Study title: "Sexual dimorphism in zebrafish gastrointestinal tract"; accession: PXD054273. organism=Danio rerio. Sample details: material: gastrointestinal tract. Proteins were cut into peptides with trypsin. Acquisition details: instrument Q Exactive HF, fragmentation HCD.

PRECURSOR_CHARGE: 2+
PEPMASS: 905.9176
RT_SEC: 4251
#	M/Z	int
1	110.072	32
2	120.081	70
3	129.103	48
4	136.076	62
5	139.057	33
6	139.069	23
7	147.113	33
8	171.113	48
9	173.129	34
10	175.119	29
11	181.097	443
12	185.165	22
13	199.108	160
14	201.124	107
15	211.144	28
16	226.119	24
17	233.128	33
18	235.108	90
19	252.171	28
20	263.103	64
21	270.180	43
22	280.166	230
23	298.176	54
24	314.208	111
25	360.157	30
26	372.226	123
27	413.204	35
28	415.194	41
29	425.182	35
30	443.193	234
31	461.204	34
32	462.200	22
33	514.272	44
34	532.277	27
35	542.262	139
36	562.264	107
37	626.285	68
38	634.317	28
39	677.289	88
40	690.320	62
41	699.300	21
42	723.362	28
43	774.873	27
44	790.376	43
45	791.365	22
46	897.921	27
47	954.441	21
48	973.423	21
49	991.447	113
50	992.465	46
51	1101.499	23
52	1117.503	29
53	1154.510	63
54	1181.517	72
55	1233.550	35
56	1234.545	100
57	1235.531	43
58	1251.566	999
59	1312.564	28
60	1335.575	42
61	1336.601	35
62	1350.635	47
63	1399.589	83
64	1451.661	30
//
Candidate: DFPTVPYSNLDFND[-18.0106]GK
Probability correct: 0.85
Could also be: another sequence or form (confidence 0.15)
Mods: dehydration on D14
Mass error: -0.2 ppm
Backbone bonds with an ion: 11 of 15
Protein: Alpha-amylase (amy2a, Q6P5J0)
Location: 140-155
Matched peaks: 120.08 imm(F), 129.10 y1-H2O, 136.08 imm(Y), 147.11 y1, 171.11 internal PT-CO, 173.13 internal TV-CO, 181.10 internal PT-H2O, 199.11 internal PT, 201.12 internal TV, 235.11 a2, 263.10 b2, 280.17 internal PTV-H2O, 298.18 internal PTV, 360.16 b3, 415.19 y4, 443.19 b4-H2O, 461.20 b4, 462.20 internal PYSN, 542.26 b5-H2O, 562.26 y5, 626.29 y11++, 677.29 y6, 774.87 y14++, 790.38 y7, 991.45 y9, 1154.51 y10, 1233.55 y11-H2O, 1234.55 y11-NH3, 1251.57 y11, 1350.64 y12, 1451.66 y13